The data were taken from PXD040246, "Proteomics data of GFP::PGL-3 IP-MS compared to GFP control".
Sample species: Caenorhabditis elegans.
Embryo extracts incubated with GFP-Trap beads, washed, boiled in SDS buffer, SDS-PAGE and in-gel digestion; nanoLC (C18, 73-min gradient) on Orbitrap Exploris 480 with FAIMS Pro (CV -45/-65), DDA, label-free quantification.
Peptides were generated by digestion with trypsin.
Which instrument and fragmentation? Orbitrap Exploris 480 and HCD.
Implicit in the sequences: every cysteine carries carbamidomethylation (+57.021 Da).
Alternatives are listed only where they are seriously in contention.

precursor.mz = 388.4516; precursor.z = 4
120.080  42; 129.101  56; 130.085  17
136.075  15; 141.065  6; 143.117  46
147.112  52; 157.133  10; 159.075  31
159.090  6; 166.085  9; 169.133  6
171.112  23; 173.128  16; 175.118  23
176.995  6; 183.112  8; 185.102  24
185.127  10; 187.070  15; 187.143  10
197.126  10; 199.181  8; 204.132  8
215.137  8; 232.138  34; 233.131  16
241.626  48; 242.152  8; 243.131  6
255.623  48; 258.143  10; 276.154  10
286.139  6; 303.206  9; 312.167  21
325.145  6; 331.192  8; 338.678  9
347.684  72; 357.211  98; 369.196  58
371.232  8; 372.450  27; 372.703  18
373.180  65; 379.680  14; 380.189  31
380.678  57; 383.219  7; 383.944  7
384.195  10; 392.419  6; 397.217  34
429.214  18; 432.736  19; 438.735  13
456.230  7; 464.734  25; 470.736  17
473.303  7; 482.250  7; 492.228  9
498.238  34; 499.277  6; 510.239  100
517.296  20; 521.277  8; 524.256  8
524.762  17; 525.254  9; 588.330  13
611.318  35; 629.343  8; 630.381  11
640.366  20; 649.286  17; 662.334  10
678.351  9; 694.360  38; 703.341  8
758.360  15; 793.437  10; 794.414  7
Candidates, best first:
1. RTDHIAVM(ox)LEHGR [99%]
Modified residues: oxidation on M8 | Elemental formula: C64H107N23O20S | Theoretical neutral mass: 1549.7783 Da | Bond coverage: 10 of 12 | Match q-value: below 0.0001 | Measured neutral mass: 1549.777 Da
Labelled peaks: 143.117: internal-AV-CO | 157.133: internal-IA-CO | 171.112: internal-AV | 175.118: y1 | 185.102: y3^2+ | 185.127: internal-IA | 215.137: internal-LE-CO | 232.138: y2 | 243.131: internal-LE | 255.623: b4^2+ | 312.167: b5^2+ | 338.678: b6-H2O^2+ | 347.684: b6^2+ | 369.196: y3 | 372.450: precursor-CH4SO^4+ | 372.703: precursor-CH4SO^4+ isotope | 373.180: b3 | 379.680: y6^2+ | 380.189: internal-LEH | 383.944: precursor-H2O^4+ | 384.195: precursor-NH3^4+ | 397.217: b7^2+ | 429.214: y7^2+ | 432.736: y8-CH4SO^2+ | 464.734: y8^2+ | 470.736: b8^2+ | 492.228: b4-H2O | 498.238: y4 | 510.239: b4 | 521.277: y9^2+ | 611.318: y5 | 694.360: b6 | 758.360: y6 | 793.437: b7